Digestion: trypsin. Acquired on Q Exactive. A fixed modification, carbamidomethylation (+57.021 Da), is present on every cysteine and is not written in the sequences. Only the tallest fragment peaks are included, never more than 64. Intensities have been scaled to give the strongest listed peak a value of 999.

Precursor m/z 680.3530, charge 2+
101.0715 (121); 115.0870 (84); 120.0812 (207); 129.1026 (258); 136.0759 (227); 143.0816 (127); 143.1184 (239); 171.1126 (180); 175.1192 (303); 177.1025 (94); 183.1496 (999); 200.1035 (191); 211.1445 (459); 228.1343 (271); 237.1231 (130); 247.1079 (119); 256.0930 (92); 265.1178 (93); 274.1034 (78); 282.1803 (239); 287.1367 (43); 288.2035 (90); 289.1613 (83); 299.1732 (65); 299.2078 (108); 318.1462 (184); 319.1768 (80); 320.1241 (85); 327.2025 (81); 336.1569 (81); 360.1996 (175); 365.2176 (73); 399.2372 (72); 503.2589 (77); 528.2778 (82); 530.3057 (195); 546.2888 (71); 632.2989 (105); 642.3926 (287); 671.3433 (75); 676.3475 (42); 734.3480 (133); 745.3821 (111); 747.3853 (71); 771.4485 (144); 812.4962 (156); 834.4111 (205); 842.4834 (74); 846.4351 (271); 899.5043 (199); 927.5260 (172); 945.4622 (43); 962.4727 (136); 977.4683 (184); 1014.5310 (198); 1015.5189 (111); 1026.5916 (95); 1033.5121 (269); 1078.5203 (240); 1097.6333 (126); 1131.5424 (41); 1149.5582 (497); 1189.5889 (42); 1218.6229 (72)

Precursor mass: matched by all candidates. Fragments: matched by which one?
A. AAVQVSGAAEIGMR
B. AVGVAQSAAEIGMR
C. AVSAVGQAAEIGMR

AVGVAQSAAEIGMR, candidate B. Totals of matched b and y ions: 4 for A, 10 for B and 5 for C.

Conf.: 98%
Explained peaks:
y1 175.1192
y6 676.3475
y7 747.3853
y8 834.4111
y9 962.4727
y10 1033.5121
y12 1189.5889
b2 171.1126
b3 228.1343
b4 327.2025
a2 143.1184
a4 299.2078
prec-H2O++ 671.3433
internal AQS 287.1367
internal VAQ 299.1732
imm. Q 101.0715
Probably co-isolated: PIATMTLEAQER, charge 2, m/z 680.35; its peaks: b2 211.1445, b3 282.1803, y4 503.2589, y5 632.2989, y6 745.3821, y7 846.4351, y8 977.4683, y9 1078.5203, y10 1149.5582